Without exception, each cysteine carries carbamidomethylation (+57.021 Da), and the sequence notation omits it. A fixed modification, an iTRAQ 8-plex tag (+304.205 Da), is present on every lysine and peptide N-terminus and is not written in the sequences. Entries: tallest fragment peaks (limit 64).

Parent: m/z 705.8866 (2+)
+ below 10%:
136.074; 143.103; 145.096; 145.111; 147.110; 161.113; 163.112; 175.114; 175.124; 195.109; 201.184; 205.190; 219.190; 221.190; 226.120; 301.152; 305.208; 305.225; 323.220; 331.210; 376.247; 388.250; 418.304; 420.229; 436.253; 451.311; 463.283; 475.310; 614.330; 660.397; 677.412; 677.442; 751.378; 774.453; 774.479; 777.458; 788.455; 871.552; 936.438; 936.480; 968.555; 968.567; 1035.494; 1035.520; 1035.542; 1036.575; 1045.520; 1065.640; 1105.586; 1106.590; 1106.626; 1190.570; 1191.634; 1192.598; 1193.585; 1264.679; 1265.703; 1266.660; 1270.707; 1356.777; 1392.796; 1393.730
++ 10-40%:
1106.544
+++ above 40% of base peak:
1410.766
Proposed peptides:
#1 AVGQAGYEVGR | 0.90
Modifications: only the fixed ones
Mass error: +1.2 ppm
Share of listed intensity explained: 46%
Bonds covered: 5 of 10
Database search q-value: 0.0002
Protein: Uncharacterized protein (DS421_19g665770, A0A6B9VBK0)
Residues the ladder does not order: G3-Q4, A5-G6, Y7-E8, V9-R11
Ion assignments: precursor (1410.766), b1 (376.247), b2 (475.310), y3 (331.210), y10 (1035.520), y9 (936.438), y7 (751.378), b4 (660.397), b6 (788.455), Y immonium (136.074)

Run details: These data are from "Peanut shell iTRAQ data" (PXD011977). Source organism: Arachis hypogaea. enzyme=trypsin. The mass spectrometer was TripleTOF 5600.